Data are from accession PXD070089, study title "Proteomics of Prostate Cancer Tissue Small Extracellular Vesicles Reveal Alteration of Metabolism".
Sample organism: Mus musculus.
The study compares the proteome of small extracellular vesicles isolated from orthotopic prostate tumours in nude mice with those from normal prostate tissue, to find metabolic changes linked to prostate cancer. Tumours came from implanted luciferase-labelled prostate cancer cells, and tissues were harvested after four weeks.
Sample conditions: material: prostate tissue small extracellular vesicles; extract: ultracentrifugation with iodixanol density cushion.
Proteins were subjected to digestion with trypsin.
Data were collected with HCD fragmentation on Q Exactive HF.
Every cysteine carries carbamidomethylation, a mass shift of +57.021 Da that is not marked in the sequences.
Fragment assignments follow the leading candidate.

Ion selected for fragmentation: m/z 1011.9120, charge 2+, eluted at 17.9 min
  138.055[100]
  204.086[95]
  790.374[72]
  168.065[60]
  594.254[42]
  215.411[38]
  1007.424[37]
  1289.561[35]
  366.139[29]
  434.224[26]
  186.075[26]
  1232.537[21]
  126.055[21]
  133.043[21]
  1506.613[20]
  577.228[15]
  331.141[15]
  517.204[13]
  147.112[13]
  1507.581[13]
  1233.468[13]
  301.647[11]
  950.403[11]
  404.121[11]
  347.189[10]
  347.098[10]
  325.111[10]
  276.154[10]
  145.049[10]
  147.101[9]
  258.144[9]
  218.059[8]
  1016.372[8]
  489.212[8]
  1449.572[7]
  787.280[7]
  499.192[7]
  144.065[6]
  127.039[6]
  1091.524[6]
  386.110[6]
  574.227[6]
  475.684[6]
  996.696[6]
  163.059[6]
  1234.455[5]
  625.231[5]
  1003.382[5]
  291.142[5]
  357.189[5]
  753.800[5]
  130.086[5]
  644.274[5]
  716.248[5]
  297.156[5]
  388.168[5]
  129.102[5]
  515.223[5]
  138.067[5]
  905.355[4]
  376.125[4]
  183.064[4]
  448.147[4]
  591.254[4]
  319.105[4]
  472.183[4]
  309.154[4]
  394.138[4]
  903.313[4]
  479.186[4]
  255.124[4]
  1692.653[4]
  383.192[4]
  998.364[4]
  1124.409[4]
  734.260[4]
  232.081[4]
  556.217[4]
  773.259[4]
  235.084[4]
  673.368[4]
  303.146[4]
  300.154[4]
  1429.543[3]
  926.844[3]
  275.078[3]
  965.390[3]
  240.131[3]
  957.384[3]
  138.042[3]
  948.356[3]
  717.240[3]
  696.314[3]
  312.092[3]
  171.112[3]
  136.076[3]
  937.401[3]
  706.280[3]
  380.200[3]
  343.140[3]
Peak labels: 147.11 y1+ +K, 276.15 y2+ +E, 347.19 y3+ +A, 434.22 y4+ +S, 594.25 y5+ +C, 790.37 y7+ +PV, 950.40 y8+ +C, 1007.42 y9+ +G, 1232.54 y11+ +PQ, 1289.56 y12+ +G, 1449.57 y13+ +C, 1506.61 y14+ +G, 753.80 y14++, 1692.65 y16+ +GE, 926.84 y17++ +C, 171.11 b2+ +LG, 331.14 b3+ +C, 388.17 b4+ +G, 517.20 b5+ +E, 574.23 b6+ +G, 734.26 b7+ +C, 1429.54 b14+, 129.10 y1-H2O+, 130.09 y1-NH3+, 258.14 y2-H2O+, 577.23 y5-NH3+, 499.19 b5-H2O+, 556.22 b6-H2O+, 716.25 b7-H2O+, 773.26 b8-H2O+, 998.36 b10-H2O+, 303.15 a3+, 489.21 a5+, 1003.38 p-NH3++, 275.08 internal GCG, 319.11 internal CSA, 347.10 internal CGE, 404.12 internal GCGE, 448.15 internal CSAE, 515.22 internal PVCSA, 133.04 imm. C(cam)
Candidate sequences:
- LGCGEGCGPQGCPVCSAEK (confidence 0.99)
PTMs: only the fixed ones
Formula: C78H127N25O30S4
Theoretical neutral mass: 2021.8064 Da
Precursor mass error: +1.5 ppm
Bonds covered: 15 of 18
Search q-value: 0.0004
Organism: Mus musculus